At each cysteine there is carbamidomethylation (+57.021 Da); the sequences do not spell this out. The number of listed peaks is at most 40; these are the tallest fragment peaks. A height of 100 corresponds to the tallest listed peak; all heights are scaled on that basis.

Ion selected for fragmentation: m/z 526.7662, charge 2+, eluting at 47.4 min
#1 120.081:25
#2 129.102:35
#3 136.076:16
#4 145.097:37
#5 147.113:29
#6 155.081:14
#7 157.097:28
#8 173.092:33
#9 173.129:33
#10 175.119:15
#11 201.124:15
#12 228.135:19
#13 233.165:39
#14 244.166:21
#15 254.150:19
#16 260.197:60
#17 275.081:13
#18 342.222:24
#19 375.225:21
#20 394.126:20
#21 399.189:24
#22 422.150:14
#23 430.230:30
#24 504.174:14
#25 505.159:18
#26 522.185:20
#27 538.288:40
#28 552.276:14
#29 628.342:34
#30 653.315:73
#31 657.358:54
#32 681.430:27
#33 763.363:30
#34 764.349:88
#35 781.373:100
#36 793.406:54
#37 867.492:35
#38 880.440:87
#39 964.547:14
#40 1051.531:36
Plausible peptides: {"ATVQDYDLK": "very strong, 99%"}
Monoisotopic mass: 1051.5186 Da
Intensity explained: 61%
Matched peaks:
781.373: y6
764.349: y6-17
880.440: y7
653.315: y5
260.197: y2
538.288: y4
145.097: a2
129.102: y1-18
173.092: b2
173.129: int TV-28
763.363: y6-18
147.113: y1
244.166: a3
375.225: y3
394.126: int DYD
522.185: int QDYD
228.135: int VQ
254.150: b3-18
136.076: imm Y
201.124: int TV
155.081: b2-18

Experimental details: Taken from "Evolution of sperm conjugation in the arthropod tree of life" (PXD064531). The sample: organism: Cuerna striata; material: spermatostyles (pooled from several males); extract: SDS-PAGE gel slice, in-gel tryptic digest; fraction: gel slice 4. Proteins were subjected to digestion with trypsin. The measurements were made on Orbitrap Fusion Lumos.